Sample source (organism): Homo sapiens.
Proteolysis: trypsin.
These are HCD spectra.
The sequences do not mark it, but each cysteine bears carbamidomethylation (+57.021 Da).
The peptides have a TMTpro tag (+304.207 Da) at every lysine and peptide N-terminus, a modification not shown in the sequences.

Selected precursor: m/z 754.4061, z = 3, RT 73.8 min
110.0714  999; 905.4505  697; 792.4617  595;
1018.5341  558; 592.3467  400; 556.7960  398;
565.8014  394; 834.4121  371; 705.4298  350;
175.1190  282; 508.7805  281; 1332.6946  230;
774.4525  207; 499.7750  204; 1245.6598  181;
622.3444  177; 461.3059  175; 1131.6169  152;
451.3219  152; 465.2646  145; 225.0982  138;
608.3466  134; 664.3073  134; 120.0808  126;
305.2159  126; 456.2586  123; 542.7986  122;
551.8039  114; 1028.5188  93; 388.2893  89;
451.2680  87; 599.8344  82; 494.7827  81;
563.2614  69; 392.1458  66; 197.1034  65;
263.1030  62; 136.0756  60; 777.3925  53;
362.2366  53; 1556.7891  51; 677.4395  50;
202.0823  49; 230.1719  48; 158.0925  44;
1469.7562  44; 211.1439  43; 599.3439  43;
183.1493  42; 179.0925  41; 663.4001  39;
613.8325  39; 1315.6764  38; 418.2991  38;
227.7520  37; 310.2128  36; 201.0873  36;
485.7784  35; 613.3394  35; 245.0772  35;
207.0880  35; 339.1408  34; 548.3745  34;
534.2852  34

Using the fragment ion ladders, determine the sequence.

With m/z 754.4061 and charge 3+, the precursor has a neutral mass of 2260.196 Da.

From the C-terminus, the y series, with water plus one proton (19.018) as its origin:
y1 175.1190: +156.1012 = R
y ion 563.2614: +388.1424 = residues not identified by this step
y ion 664.3073: +101.0459 = T
y ion 777.3925: +113.0852 = L/I
y ion 834.4121: +57.0196 = G
y ion 905.4505: +71.0384 = A
y ion 1018.5341: +113.0836 = L/I
y ion 1131.6169: +113.0828 = L/I
y ion 1245.6598: +114.0429 = N
y ion 1332.6946: +87.0348 = S
y ion 1469.7562: +137.0616 = H
y ion 1556.7891: +87.0329 = S
Step from the final y ion to the whole peptide (MH+): 704.41 = residues not identified by this step

The b-ion series, read from the N-terminus, with a start of 1.007 (one proton):
b1 362.2366: +361.2293 = G with the terminal +304.21
b2 461.3059: +99.0693 = V
b3 592.3467: +131.0408 = M
b4 705.4298: +113.0831 = L/I
b5 792.4617: +87.0319 = S

So far the sequence reads GVMLSHSNLLAGLT[388.1424 Da]R, with masses in place of the unread parts. Read L as L or I.

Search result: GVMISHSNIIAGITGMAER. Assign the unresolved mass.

388.1424: GMAE, 388.142 by calculation
Whole peptide: calculated 2260.199 Da, measured 2260.196.

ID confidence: confident, 99%
Peaks accounted for:
  175.1190 y1+ +R
  563.2614 y5+
  664.3073 y6+ +T
  777.3925 y7+ +I
  834.4121 y8+ +G
  905.4505 y9+ +A
  1018.5341 y10+ +I
  1131.6169 y11+ +I
  1245.6598 y12+ +N
  1332.6946 y13+ +S
  1469.7562 y14+ +H
  1556.7891 y15+ +S
  362.2366 b1+ +G
  461.3059 b2+ +V
  592.3467 b3+ +M
  705.4298 b4+ +I
  792.4617 b5+ +S
  465.2646 b6++ +H
  508.7805 b7++ +S
  565.8014 b8++ +N
  622.3444 b9++ +I
  158.0925 y1-NH3+
  1315.6764 y13-NH3+
  774.4525 b5-H2O+
  456.2586 b6-H2O++
  499.7750 b7-H2O++
  556.7960 b8-H2O++
  613.3394 b9-H2O++
  613.8325 b9-NH3++
  677.4395 a4+
  197.1034 SH-CO internal
  201.0873 AE internal
  202.0823 SN internal
  207.0880 SH-H2O internal
  225.0982 SH internal
  339.1408 HSN internal
  110.0714 immonium H
  305.2159 cleaved tag